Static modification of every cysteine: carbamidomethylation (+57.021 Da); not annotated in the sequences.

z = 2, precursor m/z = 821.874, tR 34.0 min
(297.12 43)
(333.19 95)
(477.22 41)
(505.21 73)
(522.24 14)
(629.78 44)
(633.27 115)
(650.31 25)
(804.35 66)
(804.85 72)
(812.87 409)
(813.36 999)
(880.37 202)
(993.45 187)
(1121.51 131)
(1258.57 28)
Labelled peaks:
precursor-NH3 2+	813.36
precursor-H2O 2+	812.87
y8	880.37
y9	993.45
y10	1121.51
b6-NH3	633.27
y3	333.19
b5-NH3	505.21
y11 2+	629.78
b3-NH3	297.12
y11	1258.57
b6	650.31
b5	522.24
Best match: QGQAHQISSEEDASR 0.90
Monoisotopic mass: 1641.7343 Da | Explained intensity: 93% | Bonds covered: 5 of 14 | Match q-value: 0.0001 | From protein: ATP-binding protein (PP_3988, Q88FU4) | Protein's organism: Pseudomonas putida | Measured neutral mass: 1641.733 Da | Stretches of unproven order: Q1-A4, S8-D12, A13-R15

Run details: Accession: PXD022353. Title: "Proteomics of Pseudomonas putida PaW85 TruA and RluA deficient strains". The sample comes from Pseudomonas putida KT2440. Proteins were proteolysed with trypsin. Spectrometer: LTQ Orbitrap XL.